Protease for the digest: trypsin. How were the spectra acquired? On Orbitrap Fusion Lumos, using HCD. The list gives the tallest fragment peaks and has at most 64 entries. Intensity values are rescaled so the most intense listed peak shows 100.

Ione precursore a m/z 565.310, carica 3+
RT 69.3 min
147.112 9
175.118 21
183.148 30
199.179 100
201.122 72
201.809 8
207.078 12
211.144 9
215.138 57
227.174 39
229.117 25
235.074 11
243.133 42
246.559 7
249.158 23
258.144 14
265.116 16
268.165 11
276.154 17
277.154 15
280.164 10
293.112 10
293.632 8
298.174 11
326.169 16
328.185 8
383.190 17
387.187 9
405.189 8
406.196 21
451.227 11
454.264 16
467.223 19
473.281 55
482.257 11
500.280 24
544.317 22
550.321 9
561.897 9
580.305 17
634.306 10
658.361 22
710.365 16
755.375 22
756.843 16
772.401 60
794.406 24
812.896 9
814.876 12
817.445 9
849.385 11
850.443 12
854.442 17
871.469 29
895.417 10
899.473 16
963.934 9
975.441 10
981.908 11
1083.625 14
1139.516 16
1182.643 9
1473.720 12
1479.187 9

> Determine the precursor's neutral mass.
1692.908 Da, the result of (m/z minus 1.00728) times 3.

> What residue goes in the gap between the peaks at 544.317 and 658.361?
gap=114.044; residue=asparagine (N); residue mass=114.043

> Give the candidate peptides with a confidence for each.
DIGPIDVLVNNAGIQR
ID confidence: very high
Other contenders: none close

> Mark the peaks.
  201.122 a2
  772.401 y7
  473.281 y4
  871.469 y8
  229.117 b2
  755.375 y7-NH3
  658.361 y6
  544.317 y5
  175.118 y1
  854.442 y8-NH3
  383.190 b4
  710.365 b7
  326.169 int(PID)
  1083.625 y10
  258.144 a3
  268.165 int(IGP)
  328.185 int(IDV)

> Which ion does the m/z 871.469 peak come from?
Peak at m/z 871.469, assigned y8: the last 8 residues (VNNAGIQR), charge 1+.

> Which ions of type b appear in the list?
b2, b4 and b7.

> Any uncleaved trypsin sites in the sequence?
No, none.

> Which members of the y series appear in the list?
y1, y4, y5, y6, y7, y8 and y10.